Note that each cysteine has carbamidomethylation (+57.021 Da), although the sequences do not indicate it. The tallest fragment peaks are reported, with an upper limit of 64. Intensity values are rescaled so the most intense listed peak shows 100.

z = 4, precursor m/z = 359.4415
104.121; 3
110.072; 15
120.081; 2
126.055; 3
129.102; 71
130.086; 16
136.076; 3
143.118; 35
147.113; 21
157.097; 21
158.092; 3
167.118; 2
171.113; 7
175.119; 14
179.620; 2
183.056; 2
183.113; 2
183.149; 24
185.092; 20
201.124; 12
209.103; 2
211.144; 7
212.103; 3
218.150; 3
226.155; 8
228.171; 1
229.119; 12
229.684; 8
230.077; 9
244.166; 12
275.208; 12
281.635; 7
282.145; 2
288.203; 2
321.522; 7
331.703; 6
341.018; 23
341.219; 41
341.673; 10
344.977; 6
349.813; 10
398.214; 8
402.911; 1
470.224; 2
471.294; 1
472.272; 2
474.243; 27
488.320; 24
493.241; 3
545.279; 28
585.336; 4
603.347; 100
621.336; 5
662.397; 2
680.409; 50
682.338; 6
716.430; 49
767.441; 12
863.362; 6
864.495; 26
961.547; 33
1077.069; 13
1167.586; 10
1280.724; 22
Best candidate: AVPKEDIHAGGGGAR
Reliability: 0.99
Calculated monoisotopic mass: 1433.7375 Da
Bond coverage: 7 of 14
Protein match: Heterogeneous nuclear ribonucleoprotein A0 (Hnrnpa0, Q9CX86)
Residues: 173-187
Species: Mus musculus
Precursor neutral mass: 1433.737 Da
Residues the ladder does not order: A1-V2, K4-D6, G10-A14
Ions assigned: 110.07 is imm H, 143.12 is a2, 158.09 is y1-NH3, 171.11 is b2, 175.12 is y1, 341.67 is y8^2, 398.21 is y9^2, 474.24 is y6, 545.28 is y7, 682.34 is y8, 1167.59 is y12

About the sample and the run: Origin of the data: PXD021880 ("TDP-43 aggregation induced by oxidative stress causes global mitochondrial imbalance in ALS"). The sample was taken from Mus musculus. Proteolysis: trypsin. Source instrument: Q Exactive HF. Peaks come from MaxQuant's processed lists, in which most multiply charged fragments are given as 1+.